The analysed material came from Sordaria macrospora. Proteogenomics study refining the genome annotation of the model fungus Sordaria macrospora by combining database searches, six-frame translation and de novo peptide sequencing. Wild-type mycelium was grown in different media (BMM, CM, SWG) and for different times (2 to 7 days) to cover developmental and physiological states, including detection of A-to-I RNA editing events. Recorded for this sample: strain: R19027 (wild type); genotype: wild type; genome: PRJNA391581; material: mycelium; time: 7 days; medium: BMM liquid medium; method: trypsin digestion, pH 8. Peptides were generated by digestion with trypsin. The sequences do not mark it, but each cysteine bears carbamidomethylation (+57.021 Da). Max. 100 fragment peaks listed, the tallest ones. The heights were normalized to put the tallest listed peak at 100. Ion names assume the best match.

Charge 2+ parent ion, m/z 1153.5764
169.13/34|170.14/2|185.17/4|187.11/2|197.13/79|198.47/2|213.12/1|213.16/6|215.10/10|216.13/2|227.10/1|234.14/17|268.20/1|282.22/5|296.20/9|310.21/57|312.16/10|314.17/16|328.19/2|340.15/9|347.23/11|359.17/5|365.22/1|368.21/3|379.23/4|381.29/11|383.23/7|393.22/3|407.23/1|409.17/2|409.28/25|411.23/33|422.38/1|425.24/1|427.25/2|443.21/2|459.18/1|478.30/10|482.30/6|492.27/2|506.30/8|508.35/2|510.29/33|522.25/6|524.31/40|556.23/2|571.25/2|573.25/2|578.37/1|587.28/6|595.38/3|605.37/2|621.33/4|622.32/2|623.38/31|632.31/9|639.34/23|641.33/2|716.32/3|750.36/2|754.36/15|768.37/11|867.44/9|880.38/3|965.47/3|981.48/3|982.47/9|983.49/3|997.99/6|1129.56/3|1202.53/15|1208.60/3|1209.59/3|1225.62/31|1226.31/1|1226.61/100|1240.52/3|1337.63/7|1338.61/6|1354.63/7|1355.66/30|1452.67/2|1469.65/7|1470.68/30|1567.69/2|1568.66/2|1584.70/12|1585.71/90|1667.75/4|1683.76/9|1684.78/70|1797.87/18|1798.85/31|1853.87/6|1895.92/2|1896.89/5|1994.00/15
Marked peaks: y2 = 234.14, y3 = 347.23, y5 = 639.34, y6 = 754.36, y7 = 867.44, y8 = 981.48, y10 = 1225.62, y11 = 1354.63, y12 = 1469.65, y13 = 1584.70, y14 = 1683.76, y16 = 1895.92, b2 = 215.10, b3 = 314.17, b4 = 411.23, b5 = 510.29, b6 = 623.38, y2-H2O = 216.13, y5-H2O = 621.33, y5-NH3 = 622.32, y10-NH3 = 1208.60, y11-NH3 = 1337.63, y12-NH3 = 1452.67, y13-NH3 = 1567.69, b4-H2O = 393.22, b5-H2O = 492.27, b6-H2O = 605.37, a2 = 187.11, a4 = 383.23, a5 = 482.30, a6 = 595.38, internal VPV = 296.20, internal PVI = 310.21, internal DVP = 312.16, internal IVD = 328.19, internal PFN = 359.17, internal VPVI = 409.28, internal VIVD = 427.25, internal IVDD = 443.21, internal PVIVD = 524.31, internal PFNLD = 587.28, internal PFNLDE = 716.32
Best hit: VDVPVIVDDEPFNLDEYLSK (prob. 99%)
Mass error: +0.7 ppm
Bond coverage: 15 of 19
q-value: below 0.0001
Protein match: Ubiquitin carboxyl-terminal hydrolase (SMACR_09023, A0A8S8ZXH7)
Position in protein: 544-563
Organism: Sordaria macrospora
Measured neutral mass: 2305.138 Da
Residues the ladder does not order: V1-D2, P11-F12, E16-Y17, S19-K20